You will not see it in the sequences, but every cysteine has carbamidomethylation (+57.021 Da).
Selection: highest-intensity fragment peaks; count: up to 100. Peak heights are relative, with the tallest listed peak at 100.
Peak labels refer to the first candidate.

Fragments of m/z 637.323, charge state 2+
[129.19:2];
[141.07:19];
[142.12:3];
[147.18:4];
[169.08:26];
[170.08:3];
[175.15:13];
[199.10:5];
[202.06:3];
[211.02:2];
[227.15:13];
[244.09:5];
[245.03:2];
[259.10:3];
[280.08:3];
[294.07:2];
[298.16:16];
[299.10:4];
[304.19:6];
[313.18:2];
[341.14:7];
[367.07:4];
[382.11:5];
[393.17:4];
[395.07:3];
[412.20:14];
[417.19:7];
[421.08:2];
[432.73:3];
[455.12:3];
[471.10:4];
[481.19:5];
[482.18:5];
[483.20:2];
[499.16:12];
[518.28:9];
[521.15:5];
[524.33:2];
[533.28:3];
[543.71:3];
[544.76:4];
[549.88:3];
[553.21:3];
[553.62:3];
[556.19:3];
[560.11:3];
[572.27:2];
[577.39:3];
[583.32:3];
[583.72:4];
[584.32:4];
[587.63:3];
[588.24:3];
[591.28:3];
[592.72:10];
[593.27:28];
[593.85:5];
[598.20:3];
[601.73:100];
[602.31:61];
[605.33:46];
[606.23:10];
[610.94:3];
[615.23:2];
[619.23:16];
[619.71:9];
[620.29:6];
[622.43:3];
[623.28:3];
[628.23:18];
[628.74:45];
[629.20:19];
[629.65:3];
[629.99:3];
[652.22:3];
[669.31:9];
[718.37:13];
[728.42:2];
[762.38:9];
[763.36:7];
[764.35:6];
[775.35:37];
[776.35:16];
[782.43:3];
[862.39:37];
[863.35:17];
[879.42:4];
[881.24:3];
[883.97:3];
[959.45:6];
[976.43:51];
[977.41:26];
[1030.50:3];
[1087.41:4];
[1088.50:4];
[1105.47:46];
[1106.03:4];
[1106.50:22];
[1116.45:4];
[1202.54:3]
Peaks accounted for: 175.15 y1, 304.19 y2, 417.19 y3, 518.28 y4, 605.33 y5, 718.37 y6, 775.35 y7, 862.39 y8, 976.43 y9, 1105.47 y10, 1202.54 y11, 601.73 y11++, 169.08 b2, 298.16 b3, 412.20 b4, 499.16 b5, 556.19 b6, 669.31 b7, 588.24 y5-NH3, 959.45 y9-NH3, 1087.41 y10-H2O, 280.08 b3-H2O, 395.07 b4-NH3, 481.19 b5-H2O, 652.22 b7-NH3, 141.07 a2, 471.10 a5, 628.74 p-H2O++, 606.23 y5 13C, 776.35 y7 13C, 863.35 y8 13C, 977.41 y9 13C
Candidate sequences:
1. APENSGISTLER: 0.99
Mods: none | Elemental formula: C52H88N16O21 | Matched intensity: 60% | Bonds covered: 11 of 11 | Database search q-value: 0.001 | Species: Mus musculus | Neutral mass: 1272.631 Da | Peptide ends: one end was not made by the enzyme

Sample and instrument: The sample comes from Mus musculus. Peptides were generated by digestion with trypsin. Run on Orbitrap Fusion Lumos, fragmented with HCD. Fragment m/z values are accurate only to about 0.5.